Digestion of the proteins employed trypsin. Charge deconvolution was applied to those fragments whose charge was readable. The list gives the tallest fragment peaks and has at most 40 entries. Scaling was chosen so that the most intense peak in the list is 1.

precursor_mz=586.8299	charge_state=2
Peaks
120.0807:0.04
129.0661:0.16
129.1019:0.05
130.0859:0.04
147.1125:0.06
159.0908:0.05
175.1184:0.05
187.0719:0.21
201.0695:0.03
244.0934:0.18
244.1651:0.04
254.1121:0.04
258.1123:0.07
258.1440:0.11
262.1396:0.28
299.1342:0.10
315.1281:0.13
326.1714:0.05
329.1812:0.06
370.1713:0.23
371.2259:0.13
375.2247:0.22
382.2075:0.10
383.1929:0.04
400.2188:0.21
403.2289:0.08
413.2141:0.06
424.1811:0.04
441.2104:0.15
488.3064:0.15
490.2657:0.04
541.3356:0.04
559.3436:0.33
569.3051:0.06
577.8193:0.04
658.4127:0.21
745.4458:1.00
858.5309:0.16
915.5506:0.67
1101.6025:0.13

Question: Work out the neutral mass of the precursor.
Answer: 1171.645 Da. Working: subtract the proton mass 1.00728 from the m/z, then multiply by 2.

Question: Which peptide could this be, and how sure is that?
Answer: AGEGLSVALIDK
Probability correct: 99%
Also possible: n/a

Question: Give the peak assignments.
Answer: 129.0661 (b2) | 129.1019 (y1-H2O) | 130.0859 (y1-NH3) | 147.1125 (y1) | 187.0719 (internal GE) | 244.0934 (internal GEG) | 258.1123 (b3) | 258.1440 (internal GLS) | 262.1396 (y2) | 315.1281 (b4) | 371.2259 (internal LSVA) | 375.2247 (y3) | 488.3064 (y4) | 541.3356 (y5-H2O) | 559.3436 (y5) | 577.8193 (precursor-H2O^2) | 658.4127 (y6) | 745.4458 (y7) | 858.5309 (y8) | 915.5506 (y9) | 1101.6025 (y11)

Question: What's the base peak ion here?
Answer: At m/z 745.4458: y7, corresponding to the last 7 residues (SVALIDK), charge 1+.